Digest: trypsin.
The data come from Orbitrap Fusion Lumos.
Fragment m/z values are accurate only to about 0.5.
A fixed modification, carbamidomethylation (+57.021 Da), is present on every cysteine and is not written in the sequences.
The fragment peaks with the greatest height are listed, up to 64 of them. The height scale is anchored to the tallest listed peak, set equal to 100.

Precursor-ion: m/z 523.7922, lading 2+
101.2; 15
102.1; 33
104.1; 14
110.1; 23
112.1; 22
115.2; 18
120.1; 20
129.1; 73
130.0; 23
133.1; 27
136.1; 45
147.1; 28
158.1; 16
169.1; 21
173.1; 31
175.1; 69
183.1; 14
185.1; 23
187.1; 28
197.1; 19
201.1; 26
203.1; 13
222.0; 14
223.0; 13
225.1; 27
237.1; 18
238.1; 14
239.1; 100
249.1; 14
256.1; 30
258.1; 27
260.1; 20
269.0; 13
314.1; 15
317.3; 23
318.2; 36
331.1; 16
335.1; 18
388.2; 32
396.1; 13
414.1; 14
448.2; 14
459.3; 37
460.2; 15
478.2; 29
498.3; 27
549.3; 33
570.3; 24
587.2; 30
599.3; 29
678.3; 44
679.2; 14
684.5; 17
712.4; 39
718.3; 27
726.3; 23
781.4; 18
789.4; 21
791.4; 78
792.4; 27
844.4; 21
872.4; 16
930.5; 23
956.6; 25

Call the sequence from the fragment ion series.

The uncharged mass of the precursor at m/z 523.7922 (2+) is 1045.570 Da.

We read the y series from the C-terminus, starting from water plus a proton (19.018):
y1 175.1: +156.1 = R
y2 335.1: +160.0 = C(+57.02)
y3 448.2: +113.1 = L/I
y4 549.3: +101.1 = T
y5 678.3: +129.0 = E
y6 791.4: +113.1 = L/I
Remaining mass between the last y ion and MH+: 255.2 = a gap that could be R + V

b series, read from the N-terminus, starting from a proton (1.007):
b2 256.1: +255.1 = a gap that could be R + V
b4 498.3: +242.2 = a gap that could be E + L/I, or K/Q + N
b5 599.3: +101.0 = T
b6 712.4: +113.1 = L/I
b7 872.4: +160.0 = C(+57.02)
Step from the final b ion to the whole peptide (MH+ - H2O): 156.2 = R

Sequence with mass gaps: [gap 255.1]LETLCR. L is written for L/I.

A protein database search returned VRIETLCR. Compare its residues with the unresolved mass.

255.1 = VR (calculated 255.170)
The peptide's calculated mass is 1045.570 Da.

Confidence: 99%
Peak identities: 158.1 (y1-NH3), 175.1 (y1), 239.1 (b2-NH3), 256.1 (b2), 335.1 (y2), 448.2 (y3), 498.3 (b4), 549.3 (y4), 599.3 (b5), 678.3 (y5), 679.2 (y5 13C), 712.4 (b6), 791.4 (y6), 792.4 (y6 13C), 872.4 (b7), 930.5 (y7-NH3)